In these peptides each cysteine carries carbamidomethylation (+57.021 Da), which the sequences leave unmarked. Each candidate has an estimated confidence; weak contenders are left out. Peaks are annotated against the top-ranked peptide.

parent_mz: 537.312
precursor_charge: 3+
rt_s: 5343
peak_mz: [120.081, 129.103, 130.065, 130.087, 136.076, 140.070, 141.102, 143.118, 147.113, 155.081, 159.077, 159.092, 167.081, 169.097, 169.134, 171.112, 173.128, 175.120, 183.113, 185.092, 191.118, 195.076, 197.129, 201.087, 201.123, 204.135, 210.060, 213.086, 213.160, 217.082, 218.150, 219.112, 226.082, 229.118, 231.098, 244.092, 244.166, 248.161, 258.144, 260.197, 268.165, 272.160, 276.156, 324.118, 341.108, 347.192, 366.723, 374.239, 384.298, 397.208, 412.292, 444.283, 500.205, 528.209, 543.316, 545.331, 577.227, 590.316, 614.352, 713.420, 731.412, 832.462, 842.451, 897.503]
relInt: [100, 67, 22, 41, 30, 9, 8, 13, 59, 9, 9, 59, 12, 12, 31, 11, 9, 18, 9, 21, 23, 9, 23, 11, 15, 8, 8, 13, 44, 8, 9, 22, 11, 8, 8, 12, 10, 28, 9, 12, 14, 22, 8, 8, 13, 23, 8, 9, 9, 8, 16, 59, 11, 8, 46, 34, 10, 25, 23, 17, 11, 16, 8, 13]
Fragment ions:
* 147.113 = y1 +K
* 276.156 = y2 +E
* 347.192 = y3 +A
* 543.316 = y5 +PV
* 272.160 = y5++
* 614.352 = y6 +A
* 713.420 = y7 +V
* 412.292 = b4
* 897.503 = b9
* 129.103 = y1-H2O
* 130.087 = y1-NH3
* 258.144 = y2-H2O
* 141.102 = b3-H2O++
* 384.298 = a4
* 268.165 = internal GIP
* 397.208 = internal EVAP
Top hit: KLGIPGTTEVAPVAEK
ID confidence: firm
PTMs: none
Formula: C72H124N18O23
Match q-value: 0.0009
Measured neutral mass: 1608.914 Da
Order not shown by the fragments: K1-I4, P5-E9, P12-V13

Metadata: Species listed for the study: Caenorhabditis elegans and Homo sapiens. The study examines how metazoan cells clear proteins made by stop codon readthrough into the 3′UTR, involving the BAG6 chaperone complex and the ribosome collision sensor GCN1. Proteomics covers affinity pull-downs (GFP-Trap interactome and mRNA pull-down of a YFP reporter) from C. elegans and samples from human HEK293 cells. Cleavage enzyme: trypsin. Note that the data were acquired on Q Exactive HF with HCD fragmentation.